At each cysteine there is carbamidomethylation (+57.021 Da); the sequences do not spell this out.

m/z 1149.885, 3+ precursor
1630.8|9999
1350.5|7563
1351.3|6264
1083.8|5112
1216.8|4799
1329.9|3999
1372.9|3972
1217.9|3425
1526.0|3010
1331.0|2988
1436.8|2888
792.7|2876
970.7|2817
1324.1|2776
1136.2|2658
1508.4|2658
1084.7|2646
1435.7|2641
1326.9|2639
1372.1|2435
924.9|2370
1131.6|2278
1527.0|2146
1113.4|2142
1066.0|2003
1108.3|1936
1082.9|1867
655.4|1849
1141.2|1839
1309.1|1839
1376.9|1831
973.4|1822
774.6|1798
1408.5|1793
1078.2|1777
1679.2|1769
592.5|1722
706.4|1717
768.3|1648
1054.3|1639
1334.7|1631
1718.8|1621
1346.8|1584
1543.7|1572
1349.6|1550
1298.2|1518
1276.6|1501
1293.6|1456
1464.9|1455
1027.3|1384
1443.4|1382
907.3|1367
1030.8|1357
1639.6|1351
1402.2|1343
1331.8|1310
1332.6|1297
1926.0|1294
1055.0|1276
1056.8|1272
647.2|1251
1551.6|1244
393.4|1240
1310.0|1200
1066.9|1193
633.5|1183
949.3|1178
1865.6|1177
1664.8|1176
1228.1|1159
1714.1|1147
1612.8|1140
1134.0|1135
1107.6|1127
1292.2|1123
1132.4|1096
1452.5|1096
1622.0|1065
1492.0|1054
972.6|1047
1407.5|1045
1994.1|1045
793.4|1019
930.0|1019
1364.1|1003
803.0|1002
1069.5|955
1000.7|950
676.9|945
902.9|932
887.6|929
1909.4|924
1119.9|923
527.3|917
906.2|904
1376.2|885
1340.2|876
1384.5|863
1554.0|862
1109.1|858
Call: CCAEANPPACYGTVLAEFQPLVEEPK(carb)NLVK - outside chance
Fragment assignments: b(6) at 706.4 | b(7) at 803.0 | y(16)++ at 949.3 | b(10)-H2O at 1113.4 | y(24)++ at 1372.1 | y(12) at 1436.8 | b(13) at 1452.5 | b(14) at 1551.6 | b(15) at 1664.8

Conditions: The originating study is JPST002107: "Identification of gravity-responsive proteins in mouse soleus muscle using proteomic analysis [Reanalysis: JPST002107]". The specimen is from Mus musculus. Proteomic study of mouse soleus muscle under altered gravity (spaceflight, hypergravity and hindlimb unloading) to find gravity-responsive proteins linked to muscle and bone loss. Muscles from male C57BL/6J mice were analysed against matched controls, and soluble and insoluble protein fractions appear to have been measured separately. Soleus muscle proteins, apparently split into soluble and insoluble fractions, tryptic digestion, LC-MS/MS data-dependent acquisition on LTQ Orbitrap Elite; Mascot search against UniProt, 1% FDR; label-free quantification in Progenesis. Sample conditions: strain: C57BL/6J; material: soleus muscle; treatment: hypergravity. The peptides result from digestion with trypsin. Run on LTQ Orbitrap Elite. Fragments were measured at unit resolution, so match them within 0.5 m/z.